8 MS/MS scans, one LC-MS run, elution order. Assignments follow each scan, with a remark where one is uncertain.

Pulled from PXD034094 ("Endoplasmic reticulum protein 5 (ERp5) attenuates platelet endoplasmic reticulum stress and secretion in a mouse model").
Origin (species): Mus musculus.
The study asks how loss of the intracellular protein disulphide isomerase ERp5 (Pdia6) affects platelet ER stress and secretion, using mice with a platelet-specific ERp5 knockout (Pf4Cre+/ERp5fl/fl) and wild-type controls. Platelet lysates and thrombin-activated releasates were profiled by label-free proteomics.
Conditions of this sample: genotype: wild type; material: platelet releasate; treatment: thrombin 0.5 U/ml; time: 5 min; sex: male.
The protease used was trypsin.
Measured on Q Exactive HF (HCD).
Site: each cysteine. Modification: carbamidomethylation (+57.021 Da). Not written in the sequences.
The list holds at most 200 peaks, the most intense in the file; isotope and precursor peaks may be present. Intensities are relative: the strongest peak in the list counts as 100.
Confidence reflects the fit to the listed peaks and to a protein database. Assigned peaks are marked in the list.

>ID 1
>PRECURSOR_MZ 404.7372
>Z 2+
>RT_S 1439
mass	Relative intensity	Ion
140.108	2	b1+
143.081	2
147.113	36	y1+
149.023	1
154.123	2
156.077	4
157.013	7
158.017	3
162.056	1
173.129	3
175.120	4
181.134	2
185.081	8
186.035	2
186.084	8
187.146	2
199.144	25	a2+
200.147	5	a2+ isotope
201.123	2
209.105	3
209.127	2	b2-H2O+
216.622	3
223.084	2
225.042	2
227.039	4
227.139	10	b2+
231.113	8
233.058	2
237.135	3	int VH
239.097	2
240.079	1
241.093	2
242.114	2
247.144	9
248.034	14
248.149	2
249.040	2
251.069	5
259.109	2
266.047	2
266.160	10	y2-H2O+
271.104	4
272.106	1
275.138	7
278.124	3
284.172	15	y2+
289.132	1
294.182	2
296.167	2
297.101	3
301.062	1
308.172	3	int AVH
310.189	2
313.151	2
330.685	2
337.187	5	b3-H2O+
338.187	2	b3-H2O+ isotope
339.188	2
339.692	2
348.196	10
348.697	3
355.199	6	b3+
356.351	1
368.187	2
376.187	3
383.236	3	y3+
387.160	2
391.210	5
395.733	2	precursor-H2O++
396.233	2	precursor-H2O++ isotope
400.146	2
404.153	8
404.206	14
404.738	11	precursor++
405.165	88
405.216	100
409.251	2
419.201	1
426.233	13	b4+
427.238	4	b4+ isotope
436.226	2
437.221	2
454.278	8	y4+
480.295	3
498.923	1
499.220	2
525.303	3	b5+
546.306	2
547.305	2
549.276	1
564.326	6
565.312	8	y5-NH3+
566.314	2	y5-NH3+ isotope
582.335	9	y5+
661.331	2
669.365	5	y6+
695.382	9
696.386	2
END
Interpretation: (+26.02)-LSQAVHK
Confidence in the match: probable, 85%
Next best: anything else - outside chance, 15%

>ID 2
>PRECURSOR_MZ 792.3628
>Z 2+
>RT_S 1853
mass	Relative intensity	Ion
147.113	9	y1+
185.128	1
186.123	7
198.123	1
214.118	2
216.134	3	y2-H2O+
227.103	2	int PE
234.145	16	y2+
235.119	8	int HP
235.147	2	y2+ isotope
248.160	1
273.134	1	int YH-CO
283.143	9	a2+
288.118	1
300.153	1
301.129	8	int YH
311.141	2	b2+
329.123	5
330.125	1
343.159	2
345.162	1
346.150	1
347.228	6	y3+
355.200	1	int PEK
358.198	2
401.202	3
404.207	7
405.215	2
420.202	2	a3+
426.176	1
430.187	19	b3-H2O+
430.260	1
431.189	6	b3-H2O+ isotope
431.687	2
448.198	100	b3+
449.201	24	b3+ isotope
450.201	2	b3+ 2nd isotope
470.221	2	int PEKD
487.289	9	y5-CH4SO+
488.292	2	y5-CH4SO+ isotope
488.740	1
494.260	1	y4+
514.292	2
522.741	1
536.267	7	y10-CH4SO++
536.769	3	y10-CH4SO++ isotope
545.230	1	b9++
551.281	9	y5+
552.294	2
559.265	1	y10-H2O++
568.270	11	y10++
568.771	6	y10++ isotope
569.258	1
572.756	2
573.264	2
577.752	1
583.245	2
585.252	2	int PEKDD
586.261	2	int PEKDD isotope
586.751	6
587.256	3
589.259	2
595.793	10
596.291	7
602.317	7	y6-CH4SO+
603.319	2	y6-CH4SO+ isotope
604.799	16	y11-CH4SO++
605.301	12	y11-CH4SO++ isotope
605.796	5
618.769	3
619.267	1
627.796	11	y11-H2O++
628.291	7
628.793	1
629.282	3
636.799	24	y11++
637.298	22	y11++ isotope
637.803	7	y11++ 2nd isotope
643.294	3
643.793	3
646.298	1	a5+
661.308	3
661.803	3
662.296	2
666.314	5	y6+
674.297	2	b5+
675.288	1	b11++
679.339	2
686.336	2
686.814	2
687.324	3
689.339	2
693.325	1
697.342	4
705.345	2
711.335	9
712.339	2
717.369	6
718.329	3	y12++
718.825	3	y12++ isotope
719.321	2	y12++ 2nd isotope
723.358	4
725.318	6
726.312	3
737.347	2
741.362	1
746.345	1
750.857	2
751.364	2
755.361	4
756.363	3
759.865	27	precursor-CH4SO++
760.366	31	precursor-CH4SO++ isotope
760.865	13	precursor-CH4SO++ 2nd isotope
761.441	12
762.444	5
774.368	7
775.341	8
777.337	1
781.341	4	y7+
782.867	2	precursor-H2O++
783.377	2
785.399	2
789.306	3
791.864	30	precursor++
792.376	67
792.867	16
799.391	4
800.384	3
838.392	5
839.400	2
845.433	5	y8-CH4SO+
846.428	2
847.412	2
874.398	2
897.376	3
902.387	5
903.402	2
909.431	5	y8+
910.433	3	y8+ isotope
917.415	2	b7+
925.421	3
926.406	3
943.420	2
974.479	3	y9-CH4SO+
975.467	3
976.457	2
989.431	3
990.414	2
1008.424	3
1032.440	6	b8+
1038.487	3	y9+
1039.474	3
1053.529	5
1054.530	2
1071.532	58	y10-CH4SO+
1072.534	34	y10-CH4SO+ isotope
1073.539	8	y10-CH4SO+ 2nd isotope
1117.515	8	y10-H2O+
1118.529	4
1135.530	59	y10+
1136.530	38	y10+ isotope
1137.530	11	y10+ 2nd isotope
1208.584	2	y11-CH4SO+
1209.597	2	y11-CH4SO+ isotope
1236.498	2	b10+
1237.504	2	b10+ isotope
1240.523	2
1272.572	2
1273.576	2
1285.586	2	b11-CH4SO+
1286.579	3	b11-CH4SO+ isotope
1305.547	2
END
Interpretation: FYHPEKDDGM(+15.99)LSK with an M+1 precursor
Confidence in the match: secure, 99%
Next best: none

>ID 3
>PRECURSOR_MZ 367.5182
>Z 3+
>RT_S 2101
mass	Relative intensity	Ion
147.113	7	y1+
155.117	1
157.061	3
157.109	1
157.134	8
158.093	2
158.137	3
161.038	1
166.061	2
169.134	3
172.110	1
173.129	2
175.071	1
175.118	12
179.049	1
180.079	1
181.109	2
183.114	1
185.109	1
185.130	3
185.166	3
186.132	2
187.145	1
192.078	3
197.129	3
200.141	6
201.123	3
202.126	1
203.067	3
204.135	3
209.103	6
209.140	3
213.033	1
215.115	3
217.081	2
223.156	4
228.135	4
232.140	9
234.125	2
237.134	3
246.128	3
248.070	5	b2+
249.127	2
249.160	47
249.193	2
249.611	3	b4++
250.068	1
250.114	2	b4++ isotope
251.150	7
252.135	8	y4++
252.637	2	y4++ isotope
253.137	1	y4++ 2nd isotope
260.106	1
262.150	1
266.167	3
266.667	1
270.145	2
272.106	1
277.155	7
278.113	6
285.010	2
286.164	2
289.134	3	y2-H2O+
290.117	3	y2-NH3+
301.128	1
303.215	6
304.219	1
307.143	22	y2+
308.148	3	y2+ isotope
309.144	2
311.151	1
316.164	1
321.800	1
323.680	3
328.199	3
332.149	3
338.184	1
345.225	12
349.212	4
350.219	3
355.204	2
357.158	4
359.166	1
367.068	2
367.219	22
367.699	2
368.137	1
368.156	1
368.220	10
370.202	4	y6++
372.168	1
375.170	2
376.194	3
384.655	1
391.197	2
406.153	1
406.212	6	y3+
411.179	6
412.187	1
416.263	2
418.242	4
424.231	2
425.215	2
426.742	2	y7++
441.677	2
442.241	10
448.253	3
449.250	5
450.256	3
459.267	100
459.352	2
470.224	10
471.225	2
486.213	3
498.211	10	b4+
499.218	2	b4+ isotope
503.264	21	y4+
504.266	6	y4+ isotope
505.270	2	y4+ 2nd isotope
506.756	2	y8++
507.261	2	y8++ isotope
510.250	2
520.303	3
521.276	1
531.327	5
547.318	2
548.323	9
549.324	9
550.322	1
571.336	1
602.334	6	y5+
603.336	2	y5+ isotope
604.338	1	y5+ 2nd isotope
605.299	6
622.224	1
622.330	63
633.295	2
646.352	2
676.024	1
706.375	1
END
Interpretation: SCLHVPVCK with an M+1 precursor
Confidence in the match: secure, 99%
Next best: none

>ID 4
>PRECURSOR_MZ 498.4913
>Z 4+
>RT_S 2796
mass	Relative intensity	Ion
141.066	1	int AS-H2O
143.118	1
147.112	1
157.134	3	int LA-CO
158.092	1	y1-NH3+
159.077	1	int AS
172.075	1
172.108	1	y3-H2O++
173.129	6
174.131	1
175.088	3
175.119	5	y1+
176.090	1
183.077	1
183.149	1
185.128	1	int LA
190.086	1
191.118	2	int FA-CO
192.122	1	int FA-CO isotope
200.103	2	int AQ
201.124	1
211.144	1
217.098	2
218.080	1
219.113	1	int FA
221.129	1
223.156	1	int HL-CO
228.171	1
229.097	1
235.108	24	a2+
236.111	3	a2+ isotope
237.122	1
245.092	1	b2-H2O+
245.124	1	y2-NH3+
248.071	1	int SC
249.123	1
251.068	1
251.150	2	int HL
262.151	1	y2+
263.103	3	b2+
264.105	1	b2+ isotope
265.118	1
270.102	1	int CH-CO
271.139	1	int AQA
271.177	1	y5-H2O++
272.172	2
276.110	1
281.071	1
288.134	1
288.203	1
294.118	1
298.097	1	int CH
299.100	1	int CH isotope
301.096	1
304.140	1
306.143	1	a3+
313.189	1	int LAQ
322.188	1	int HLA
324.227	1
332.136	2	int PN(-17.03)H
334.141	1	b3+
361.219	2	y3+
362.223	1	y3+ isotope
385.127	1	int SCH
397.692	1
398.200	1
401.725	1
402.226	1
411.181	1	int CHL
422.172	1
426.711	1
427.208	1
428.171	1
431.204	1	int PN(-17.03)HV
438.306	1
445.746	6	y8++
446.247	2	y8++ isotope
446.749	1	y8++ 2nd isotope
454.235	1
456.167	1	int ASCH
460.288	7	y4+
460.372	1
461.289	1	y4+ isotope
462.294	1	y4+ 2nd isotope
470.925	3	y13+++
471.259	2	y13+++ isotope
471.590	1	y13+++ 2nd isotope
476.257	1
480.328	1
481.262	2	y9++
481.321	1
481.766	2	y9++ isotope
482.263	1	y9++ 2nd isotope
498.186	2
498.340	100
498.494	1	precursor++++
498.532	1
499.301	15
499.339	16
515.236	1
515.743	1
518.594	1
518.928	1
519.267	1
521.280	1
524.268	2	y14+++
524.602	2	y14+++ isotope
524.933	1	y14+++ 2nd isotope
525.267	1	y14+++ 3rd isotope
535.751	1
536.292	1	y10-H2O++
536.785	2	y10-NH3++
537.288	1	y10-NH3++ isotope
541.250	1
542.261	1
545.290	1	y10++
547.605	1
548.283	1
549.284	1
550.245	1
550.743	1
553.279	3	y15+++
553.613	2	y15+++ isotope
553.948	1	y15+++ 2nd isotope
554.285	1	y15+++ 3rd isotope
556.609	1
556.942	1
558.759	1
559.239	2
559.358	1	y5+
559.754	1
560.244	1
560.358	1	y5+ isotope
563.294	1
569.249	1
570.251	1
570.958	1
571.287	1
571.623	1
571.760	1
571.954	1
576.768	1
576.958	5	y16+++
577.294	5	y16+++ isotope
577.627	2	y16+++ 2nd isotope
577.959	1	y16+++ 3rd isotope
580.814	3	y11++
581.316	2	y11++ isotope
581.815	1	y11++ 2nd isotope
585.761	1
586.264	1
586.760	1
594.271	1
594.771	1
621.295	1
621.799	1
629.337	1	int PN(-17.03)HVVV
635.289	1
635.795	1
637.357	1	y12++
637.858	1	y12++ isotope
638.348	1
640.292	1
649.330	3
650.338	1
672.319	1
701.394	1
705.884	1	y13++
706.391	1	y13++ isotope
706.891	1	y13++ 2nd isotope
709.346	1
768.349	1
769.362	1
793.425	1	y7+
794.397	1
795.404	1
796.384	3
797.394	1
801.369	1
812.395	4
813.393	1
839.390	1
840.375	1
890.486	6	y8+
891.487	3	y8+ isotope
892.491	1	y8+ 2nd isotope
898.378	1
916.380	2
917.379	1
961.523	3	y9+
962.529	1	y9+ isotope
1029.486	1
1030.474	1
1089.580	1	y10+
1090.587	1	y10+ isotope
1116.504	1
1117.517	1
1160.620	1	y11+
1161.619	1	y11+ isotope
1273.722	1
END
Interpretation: DFASCHLAQAPN(-17.03)HVVVSR
Confidence in the match: uncertain, 40%
Next best: anything else - uncertain, 60%

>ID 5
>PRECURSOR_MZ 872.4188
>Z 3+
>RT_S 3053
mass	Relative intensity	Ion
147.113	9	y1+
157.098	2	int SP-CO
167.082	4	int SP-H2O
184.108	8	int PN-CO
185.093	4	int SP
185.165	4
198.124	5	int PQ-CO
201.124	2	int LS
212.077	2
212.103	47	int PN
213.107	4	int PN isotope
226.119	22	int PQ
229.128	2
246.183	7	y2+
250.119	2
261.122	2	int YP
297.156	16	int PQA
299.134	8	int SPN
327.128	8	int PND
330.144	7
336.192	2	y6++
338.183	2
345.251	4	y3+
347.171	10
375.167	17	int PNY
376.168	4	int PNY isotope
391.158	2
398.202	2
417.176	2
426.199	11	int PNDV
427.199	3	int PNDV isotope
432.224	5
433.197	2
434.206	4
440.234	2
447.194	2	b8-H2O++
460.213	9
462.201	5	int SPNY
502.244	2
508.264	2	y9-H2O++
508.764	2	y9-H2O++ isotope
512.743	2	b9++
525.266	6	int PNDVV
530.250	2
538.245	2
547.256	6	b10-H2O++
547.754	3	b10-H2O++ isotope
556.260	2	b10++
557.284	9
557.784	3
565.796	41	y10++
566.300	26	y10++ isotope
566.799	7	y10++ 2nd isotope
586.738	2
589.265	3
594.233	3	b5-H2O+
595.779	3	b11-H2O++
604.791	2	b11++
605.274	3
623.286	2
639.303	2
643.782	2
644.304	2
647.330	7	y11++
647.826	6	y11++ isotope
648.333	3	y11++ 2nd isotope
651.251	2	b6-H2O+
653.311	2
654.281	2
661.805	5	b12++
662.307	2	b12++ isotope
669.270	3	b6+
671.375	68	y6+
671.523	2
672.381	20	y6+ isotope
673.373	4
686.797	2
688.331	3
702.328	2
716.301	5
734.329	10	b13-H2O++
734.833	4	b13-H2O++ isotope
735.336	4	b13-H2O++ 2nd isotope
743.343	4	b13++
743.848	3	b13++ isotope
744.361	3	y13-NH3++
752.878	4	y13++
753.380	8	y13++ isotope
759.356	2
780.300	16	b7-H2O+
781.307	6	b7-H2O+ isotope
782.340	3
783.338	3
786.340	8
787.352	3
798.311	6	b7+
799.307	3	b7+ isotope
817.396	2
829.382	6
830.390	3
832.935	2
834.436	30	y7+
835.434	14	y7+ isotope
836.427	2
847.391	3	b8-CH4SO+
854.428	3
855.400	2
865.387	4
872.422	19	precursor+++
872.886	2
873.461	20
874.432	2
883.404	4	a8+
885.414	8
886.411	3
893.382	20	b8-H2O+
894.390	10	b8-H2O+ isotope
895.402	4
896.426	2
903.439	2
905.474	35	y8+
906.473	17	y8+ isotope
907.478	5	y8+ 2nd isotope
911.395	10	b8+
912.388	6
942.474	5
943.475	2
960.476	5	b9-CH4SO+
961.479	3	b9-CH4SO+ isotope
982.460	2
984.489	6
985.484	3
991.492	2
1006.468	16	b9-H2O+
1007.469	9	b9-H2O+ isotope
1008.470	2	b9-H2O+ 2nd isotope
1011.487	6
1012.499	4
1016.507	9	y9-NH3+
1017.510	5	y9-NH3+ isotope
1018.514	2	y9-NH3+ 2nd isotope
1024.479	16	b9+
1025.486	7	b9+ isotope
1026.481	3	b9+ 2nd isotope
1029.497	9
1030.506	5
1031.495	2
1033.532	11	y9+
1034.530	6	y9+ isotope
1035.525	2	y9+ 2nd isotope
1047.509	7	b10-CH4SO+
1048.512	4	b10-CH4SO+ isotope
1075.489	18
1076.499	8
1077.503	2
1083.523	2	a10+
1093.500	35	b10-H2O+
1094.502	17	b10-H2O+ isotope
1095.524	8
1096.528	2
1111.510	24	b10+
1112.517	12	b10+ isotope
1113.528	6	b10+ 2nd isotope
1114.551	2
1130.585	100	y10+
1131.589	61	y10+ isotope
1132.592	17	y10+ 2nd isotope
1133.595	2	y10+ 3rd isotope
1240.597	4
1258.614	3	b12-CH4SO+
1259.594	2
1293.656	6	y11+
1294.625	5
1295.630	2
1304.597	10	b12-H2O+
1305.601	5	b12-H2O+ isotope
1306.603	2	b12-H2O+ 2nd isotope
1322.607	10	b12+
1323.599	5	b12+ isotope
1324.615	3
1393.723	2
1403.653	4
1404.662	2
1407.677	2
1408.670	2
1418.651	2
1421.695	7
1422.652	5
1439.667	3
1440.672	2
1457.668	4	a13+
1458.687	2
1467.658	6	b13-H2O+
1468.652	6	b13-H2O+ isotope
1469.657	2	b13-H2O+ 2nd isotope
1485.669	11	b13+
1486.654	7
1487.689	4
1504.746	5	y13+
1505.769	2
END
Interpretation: EPTM(+15.99)HGEILSPNYPQAYPNDVVK
Confidence in the match: probable, 85%
Next best: EPTMH(+15.99)GEILSPNYPQAYPNDVVK - outside chance, 5%; EP(+15.99)TMHGEILSPNYPQAYPNDVVK - outside chance, 5%

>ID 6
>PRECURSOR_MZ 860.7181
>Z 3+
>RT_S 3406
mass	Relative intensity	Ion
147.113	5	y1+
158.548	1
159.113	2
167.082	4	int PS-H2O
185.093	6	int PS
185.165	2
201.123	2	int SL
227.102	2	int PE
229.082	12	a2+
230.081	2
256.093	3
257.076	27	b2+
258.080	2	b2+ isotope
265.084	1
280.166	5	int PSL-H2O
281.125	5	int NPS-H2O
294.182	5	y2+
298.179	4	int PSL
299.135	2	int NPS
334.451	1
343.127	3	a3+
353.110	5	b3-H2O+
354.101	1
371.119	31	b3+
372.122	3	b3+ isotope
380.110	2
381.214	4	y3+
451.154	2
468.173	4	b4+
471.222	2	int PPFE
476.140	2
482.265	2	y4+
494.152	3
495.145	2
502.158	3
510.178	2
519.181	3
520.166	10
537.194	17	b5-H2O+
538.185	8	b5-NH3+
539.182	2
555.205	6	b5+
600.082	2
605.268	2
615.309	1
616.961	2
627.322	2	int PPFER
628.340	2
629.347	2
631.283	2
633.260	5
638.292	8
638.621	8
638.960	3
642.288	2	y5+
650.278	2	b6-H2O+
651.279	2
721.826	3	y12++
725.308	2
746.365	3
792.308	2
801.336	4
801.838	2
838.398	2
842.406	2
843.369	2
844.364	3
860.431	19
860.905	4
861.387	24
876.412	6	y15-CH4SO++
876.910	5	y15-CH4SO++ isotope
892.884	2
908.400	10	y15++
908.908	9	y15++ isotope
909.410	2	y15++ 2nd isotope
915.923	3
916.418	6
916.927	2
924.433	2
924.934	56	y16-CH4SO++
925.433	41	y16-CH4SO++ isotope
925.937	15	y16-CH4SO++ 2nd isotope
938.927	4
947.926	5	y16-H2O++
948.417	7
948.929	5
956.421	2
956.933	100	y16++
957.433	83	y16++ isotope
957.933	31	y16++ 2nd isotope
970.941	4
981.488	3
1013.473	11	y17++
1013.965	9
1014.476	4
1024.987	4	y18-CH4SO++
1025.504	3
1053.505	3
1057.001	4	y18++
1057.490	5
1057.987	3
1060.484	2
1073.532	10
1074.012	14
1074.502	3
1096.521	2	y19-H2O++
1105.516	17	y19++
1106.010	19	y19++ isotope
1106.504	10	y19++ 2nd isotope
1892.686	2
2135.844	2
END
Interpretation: (+26.02)-DDNPSLPPFERPEAEAM(+15.99)CTSFK
Confidence in the match: uncertain, 60%
Next best: (+26.02)-DDNPSLPPFERP(+15.99)EAEAMCTSFK - outside chance, 25%; anything else - outside chance, 15%

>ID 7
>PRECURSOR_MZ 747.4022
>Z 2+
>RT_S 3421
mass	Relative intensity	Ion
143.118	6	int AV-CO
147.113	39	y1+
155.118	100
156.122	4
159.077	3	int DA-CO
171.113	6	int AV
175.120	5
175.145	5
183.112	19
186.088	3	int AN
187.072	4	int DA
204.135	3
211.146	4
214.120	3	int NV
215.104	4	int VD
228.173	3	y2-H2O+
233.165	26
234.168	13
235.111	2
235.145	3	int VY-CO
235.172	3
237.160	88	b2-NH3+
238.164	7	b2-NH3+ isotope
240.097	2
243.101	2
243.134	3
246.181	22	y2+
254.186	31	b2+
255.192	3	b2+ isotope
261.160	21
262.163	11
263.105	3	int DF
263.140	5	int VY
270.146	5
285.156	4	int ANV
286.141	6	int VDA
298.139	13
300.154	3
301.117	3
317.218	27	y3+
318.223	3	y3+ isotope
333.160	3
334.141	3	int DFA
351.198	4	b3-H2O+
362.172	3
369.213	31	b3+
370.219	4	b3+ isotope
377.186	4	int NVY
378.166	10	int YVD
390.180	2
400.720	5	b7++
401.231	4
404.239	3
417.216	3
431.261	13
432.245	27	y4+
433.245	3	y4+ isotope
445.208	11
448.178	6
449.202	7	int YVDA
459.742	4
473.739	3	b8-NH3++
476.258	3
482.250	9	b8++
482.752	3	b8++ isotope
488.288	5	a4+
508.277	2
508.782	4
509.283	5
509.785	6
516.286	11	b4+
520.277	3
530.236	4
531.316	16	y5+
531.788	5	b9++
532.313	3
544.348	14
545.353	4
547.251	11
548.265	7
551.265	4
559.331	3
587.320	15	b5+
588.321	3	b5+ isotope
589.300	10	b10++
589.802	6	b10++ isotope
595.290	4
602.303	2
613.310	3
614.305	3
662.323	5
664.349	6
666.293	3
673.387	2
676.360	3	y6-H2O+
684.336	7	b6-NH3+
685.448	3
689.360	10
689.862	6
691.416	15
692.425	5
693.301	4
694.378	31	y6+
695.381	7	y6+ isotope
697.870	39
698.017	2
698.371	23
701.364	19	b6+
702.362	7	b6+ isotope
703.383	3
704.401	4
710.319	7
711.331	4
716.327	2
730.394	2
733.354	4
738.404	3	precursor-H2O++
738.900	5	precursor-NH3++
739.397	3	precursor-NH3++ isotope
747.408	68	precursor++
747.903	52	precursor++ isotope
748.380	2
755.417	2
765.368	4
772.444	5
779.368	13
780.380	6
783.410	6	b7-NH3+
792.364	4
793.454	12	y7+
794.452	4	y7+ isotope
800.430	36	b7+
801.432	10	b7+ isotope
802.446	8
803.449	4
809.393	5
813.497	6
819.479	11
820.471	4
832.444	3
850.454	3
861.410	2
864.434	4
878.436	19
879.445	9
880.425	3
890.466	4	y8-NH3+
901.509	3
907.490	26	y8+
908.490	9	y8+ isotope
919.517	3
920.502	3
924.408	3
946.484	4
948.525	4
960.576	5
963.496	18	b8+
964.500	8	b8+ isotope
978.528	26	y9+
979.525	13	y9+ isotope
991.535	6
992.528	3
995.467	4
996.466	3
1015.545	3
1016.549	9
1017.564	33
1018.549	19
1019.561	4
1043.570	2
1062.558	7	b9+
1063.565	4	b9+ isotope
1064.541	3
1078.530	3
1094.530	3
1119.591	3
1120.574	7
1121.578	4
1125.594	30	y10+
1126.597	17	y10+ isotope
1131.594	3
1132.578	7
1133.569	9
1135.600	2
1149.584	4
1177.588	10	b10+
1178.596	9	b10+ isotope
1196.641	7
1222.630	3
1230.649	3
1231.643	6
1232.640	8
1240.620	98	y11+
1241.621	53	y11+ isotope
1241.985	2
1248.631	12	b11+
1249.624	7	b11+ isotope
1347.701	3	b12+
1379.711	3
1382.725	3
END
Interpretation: (+26.02)-VKDFANVYVDAVK
Confidence in the match: favoured, 75%
Next best: anything else - outside chance, 25%

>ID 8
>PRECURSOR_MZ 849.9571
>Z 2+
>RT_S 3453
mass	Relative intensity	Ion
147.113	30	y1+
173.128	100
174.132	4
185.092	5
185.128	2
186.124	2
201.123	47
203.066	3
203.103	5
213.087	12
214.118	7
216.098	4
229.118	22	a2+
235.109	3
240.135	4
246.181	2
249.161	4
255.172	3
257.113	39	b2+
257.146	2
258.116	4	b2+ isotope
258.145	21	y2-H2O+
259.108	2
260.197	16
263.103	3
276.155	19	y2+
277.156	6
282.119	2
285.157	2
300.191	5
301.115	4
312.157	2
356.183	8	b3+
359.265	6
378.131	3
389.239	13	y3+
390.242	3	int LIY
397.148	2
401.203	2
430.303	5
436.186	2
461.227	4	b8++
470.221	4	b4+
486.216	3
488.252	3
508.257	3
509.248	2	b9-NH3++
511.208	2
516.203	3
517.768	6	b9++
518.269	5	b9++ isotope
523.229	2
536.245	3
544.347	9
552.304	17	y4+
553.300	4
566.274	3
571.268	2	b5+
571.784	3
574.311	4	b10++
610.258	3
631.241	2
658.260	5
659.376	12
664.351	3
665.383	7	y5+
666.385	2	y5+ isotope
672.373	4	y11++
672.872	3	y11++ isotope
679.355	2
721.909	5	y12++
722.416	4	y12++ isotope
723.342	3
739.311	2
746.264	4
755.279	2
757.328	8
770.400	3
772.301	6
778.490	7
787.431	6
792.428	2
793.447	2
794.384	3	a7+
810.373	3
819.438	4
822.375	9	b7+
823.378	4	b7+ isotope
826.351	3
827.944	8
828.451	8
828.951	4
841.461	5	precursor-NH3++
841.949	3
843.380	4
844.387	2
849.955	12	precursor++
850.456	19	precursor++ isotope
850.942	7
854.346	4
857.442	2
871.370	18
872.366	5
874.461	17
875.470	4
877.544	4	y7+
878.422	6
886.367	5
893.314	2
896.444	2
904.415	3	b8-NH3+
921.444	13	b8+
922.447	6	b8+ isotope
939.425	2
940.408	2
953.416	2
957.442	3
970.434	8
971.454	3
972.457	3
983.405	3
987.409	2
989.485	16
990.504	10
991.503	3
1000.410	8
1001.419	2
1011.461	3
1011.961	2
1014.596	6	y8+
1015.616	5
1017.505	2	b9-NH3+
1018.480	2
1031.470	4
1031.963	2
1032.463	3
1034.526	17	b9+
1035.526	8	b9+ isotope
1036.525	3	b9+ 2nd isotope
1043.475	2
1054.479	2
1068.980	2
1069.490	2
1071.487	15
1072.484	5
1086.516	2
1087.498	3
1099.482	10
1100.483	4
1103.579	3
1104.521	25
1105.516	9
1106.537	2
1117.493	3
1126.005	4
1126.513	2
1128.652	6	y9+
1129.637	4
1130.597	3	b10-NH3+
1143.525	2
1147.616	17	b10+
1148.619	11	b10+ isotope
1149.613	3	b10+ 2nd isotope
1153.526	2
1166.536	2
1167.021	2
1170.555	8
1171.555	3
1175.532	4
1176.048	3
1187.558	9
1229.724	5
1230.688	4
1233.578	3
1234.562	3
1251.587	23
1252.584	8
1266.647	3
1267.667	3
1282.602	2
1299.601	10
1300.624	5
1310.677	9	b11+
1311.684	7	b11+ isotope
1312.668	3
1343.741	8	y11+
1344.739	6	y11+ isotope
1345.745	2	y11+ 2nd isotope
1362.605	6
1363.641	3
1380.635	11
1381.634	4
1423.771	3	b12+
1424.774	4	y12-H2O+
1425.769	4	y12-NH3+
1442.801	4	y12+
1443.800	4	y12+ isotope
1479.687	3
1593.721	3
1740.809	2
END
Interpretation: (+26.02)-TEVNTNHVLIYIEK
Confidence in the match: uncertain, 60%
Next best: anything else - uncertain, 40%